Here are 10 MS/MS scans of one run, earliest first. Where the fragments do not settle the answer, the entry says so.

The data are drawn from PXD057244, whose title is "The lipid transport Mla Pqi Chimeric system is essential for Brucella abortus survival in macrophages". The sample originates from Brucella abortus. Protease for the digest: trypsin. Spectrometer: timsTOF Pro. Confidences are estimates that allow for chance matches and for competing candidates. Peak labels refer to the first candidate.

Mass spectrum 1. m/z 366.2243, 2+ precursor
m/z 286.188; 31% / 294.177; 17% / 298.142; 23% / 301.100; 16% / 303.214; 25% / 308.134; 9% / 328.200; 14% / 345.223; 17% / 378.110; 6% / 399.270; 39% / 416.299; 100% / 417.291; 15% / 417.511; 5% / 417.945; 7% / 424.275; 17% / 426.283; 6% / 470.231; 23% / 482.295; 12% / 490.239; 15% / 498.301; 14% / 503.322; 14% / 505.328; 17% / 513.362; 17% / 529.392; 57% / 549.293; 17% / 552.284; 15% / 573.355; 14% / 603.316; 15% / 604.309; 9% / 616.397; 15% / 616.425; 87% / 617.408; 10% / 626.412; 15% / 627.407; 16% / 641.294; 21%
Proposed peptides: no reliable match

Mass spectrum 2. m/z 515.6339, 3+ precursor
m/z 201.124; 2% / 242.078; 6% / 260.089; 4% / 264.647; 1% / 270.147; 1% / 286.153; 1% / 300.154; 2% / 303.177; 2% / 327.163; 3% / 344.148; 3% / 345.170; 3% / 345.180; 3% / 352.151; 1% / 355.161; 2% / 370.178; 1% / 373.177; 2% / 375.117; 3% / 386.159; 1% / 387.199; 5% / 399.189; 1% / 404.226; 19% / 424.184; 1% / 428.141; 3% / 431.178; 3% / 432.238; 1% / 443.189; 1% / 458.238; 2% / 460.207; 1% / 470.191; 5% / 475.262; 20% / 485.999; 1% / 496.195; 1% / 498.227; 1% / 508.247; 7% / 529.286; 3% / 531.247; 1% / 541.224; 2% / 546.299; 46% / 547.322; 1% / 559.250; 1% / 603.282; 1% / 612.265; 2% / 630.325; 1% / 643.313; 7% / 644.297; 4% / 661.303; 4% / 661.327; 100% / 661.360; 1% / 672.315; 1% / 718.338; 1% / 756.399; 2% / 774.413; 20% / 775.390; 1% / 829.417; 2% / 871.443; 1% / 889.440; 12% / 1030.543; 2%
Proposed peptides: unidentified

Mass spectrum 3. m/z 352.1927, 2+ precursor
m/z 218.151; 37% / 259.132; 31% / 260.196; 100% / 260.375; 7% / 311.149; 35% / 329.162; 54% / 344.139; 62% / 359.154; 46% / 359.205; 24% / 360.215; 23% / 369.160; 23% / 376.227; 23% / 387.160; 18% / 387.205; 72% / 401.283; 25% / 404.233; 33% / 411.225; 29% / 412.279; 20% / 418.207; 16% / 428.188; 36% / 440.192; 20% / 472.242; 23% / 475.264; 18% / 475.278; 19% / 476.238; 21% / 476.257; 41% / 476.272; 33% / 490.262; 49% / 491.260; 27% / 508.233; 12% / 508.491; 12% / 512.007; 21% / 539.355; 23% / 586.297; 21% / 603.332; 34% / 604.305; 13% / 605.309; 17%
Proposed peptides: no reliable match

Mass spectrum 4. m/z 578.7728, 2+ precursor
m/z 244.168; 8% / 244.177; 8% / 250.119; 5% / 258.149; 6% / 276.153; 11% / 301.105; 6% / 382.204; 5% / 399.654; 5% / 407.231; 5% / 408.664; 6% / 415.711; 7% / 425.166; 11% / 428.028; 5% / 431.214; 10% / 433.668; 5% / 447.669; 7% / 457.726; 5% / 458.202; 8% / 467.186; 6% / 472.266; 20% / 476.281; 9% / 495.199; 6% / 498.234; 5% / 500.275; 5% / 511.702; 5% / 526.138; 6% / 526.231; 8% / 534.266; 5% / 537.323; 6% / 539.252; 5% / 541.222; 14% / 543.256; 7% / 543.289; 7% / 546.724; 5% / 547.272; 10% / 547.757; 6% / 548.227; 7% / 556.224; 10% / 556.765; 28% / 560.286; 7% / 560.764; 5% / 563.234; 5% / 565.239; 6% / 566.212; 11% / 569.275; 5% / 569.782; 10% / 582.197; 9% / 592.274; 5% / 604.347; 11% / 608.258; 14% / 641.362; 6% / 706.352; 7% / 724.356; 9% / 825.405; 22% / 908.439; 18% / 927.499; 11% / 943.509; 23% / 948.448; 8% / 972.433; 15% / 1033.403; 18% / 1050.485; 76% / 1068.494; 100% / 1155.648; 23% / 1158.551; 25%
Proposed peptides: not identified

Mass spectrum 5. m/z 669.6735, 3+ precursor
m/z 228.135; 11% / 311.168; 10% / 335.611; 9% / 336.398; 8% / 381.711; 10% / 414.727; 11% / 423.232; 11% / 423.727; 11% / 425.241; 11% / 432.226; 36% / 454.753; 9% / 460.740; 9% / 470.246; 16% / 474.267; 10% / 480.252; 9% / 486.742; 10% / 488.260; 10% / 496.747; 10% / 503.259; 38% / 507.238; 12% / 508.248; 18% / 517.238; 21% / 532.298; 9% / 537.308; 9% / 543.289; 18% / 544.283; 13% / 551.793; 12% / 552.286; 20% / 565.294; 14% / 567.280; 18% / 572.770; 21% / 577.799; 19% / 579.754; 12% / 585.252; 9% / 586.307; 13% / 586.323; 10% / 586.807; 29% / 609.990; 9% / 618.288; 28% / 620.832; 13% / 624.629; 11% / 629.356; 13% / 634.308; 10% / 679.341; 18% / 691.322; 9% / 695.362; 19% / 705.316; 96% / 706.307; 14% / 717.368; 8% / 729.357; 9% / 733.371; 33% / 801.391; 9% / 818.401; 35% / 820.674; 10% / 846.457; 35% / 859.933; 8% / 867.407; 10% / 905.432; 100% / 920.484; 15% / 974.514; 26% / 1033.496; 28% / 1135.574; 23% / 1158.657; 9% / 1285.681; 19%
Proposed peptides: no reliable match

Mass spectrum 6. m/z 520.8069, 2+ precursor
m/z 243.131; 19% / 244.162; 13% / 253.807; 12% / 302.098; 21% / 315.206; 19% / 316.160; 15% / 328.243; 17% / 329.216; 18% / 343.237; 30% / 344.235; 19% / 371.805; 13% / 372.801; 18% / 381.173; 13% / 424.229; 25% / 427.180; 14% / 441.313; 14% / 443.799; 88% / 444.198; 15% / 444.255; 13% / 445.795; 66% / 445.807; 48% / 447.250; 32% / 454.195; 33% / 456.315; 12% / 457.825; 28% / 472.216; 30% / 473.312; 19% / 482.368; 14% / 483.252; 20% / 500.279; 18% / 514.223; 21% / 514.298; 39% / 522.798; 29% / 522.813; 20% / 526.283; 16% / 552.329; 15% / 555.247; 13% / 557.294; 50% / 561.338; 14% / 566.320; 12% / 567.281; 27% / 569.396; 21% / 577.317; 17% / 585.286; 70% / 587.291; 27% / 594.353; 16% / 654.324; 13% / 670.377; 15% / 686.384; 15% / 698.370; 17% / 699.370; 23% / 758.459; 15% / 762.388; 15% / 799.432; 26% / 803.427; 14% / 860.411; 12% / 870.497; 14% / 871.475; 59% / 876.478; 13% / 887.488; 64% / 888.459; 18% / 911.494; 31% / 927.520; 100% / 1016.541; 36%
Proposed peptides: unassigned

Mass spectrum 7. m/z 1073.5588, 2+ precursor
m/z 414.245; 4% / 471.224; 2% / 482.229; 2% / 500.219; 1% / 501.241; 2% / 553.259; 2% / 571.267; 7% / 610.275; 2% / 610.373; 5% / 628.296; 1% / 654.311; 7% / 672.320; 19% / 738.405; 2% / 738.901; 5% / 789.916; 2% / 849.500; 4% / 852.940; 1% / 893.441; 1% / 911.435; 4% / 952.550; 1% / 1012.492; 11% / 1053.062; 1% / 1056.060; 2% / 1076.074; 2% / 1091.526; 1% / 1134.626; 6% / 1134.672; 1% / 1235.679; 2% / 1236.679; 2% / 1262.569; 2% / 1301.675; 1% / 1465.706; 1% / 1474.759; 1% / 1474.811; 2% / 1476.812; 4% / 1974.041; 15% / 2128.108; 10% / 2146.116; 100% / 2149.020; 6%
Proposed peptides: no peptide assigned

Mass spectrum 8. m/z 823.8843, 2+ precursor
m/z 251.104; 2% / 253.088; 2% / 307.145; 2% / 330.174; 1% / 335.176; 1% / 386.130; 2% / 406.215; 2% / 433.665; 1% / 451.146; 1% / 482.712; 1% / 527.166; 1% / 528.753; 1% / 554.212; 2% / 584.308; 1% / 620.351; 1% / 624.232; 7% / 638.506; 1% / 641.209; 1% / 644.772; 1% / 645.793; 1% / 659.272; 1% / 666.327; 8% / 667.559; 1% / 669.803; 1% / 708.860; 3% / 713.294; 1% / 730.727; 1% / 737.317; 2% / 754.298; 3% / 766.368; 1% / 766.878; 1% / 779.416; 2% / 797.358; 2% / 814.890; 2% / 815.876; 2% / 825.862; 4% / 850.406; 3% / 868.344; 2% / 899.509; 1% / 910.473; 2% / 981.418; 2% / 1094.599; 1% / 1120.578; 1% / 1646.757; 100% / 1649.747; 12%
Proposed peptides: no confident match

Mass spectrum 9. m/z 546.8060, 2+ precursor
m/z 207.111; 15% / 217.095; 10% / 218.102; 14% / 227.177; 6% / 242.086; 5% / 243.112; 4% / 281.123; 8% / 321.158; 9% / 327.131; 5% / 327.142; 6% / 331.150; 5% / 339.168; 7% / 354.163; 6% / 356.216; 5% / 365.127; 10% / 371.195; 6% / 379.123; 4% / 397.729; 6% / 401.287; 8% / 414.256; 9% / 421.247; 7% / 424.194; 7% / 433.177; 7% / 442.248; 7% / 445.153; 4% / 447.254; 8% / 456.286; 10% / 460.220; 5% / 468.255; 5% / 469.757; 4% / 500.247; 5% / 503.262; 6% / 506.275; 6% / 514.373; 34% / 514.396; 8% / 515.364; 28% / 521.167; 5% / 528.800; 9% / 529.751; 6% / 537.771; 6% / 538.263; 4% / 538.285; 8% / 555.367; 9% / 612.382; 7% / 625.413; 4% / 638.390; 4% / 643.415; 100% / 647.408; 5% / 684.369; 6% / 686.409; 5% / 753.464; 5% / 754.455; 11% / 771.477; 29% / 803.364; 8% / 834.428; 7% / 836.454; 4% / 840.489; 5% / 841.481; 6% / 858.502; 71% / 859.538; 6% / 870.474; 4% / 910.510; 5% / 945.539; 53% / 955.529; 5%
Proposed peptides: no peptide assigned

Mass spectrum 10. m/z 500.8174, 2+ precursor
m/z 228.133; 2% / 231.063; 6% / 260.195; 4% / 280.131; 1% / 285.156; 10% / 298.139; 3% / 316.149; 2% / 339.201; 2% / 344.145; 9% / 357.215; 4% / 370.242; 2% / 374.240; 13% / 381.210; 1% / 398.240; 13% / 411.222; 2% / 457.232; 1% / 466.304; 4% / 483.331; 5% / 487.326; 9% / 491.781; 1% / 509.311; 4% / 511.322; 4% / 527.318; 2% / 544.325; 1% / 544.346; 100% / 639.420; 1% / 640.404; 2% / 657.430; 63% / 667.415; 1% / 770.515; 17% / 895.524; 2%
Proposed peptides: no peptide assigned
Part of the spectrum fits: DDLLGINLK/2 at m/z 500.79, with 231.06 is b2, 260.20 is y2, 344.15 is b3, 374.24 is y3, 457.23 is b4, 487.33 is y4, 544.35 is y5, 657.43 is y6, 770.52 is y7